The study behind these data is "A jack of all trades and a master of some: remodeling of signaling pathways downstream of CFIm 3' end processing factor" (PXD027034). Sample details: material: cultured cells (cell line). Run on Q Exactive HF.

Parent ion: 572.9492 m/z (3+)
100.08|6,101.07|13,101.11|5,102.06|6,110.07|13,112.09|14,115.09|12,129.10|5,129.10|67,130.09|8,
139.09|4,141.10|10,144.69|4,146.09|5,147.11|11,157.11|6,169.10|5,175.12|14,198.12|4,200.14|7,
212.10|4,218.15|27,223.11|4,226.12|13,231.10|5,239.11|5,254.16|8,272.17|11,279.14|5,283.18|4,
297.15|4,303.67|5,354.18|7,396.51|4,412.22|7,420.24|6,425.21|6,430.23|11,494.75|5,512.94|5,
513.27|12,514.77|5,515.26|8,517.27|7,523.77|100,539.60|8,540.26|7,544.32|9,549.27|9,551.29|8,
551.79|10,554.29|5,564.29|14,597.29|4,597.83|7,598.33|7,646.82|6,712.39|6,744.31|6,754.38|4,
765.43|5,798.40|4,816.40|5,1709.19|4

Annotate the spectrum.
  147.11 y1 +K
  218.15 y2 +A
  430.23 y4 +PD
  646.82 y12 2+
  549.27 y15 3+ +PQQ
  169.10 b2 +AP
  297.15 b3 +Q
  425.21 b4 +Q
  129.10 y1-H2O
  130.09 y1-NH3
  200.14 y2-H2O
  412.22 y4-H2O
  513.27 y5-H3PO4
  712.39 y7-H3PO4
  597.83 y12-H3PO4 2+
  279.14 b3-H2O
  141.10 a2
  101.07 immonium Q
  101.11 immonium K
  102.06 immonium E
  598.33 y12-H3PO4 2+ isotope

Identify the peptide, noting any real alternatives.
#1 APQQPGKEAAKT[Phospho]PDAK: 99%